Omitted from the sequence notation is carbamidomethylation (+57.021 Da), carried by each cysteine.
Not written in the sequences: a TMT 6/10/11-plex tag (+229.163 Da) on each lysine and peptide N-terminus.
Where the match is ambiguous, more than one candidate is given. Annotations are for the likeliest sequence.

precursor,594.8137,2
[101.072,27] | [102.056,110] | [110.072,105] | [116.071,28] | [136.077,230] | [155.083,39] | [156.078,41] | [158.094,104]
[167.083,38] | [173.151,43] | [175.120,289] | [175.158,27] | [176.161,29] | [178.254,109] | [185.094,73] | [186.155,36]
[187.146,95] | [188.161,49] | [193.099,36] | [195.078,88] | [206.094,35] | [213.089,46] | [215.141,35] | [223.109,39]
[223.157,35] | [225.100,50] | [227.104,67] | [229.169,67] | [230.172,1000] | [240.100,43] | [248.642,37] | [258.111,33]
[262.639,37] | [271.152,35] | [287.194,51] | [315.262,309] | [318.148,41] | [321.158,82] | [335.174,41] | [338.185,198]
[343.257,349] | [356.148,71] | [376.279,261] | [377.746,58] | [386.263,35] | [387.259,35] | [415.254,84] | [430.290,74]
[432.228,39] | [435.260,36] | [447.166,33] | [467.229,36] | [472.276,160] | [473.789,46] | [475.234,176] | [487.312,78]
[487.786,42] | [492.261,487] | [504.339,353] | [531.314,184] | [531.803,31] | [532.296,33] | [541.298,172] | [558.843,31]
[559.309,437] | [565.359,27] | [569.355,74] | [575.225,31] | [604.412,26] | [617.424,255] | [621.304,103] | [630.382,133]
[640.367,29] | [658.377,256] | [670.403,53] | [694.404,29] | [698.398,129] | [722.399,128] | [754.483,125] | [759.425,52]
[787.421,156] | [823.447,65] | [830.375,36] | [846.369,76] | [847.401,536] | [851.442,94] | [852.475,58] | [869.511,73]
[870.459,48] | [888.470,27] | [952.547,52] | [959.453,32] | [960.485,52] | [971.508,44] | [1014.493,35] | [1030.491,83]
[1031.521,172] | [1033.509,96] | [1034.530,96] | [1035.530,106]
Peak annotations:
E immonium 102.06
Y immonium 136.08
y1-NH3 158.09
y1 175.12
intact tag 230.17
a1 315.26
y2-NH3 321.16
y2 338.19
b1 343.26
b2 430.29
y3 467.23
a3 565.36
a4 694.40
b4 722.40
a5 823.45
y6 846.37
b5 851.44
Likeliest peptide: ISYEEYR
Probability correct: 95%
Other candidates: none found
Chemical formula: C51[13C]4H82N11[15N]O17
Precursor error: +8.7 ppm
Matched intensity: 30%
Backbone bonds with an ion: 5 of 6
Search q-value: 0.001
From protein: Prevent-host-death family protein (Dhaf_1929, B8FR54)
Position in protein: 60-66
Protein's organism: Desulfitobacterium hafniense
Precursor neutral mass: 1187.613 Da
Order taken from the database: Y3-E4

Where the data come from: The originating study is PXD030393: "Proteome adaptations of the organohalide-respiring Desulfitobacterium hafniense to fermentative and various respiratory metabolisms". Source organism: Desulfitobacterium hafniense DCB-2. Recorded for this sample: strain: DCB-2; material: cells; extract: OFF-Gel peptide fraction; fraction: 02. The protein sample was treated with trypsin for digestion. The mass spectrometer used was Orbitrap Fusion Lumos, with HCD as the fragmentation method.